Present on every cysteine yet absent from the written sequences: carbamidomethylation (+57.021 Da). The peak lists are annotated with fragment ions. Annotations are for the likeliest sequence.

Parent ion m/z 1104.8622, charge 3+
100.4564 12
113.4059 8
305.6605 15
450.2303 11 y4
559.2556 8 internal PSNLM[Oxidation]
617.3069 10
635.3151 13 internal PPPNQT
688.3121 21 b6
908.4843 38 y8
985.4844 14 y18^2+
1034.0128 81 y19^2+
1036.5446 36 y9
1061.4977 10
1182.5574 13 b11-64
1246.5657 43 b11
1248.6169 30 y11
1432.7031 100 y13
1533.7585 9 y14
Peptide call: DKESLDPSNLM[Oxidation]PPPNQTPSPDQPFTLSTSR - 0.90
Calculated mass: 3311.5616 Da
Error: +1.0 ppm
Intensity explained: 89%
Backbone bonds with an ion: 9 of 29
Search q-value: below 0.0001
Source protein: Holocytochrome c-type synthase (Hccs, P53702)
Location: 79-108
Taxon: Mus musculus
Observed mass: 3311.565 Da

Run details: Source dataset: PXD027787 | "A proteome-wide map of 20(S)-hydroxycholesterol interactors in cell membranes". Sampled organism(s): Mus musculus. Sample details: strain: NIH3T3; material: cell lysate; extract: biotinylated 20(S)-hydroxycholesterol probe pulldown. The peptides come from proteins digested with trypsin. Note that fragmentation was by HCD.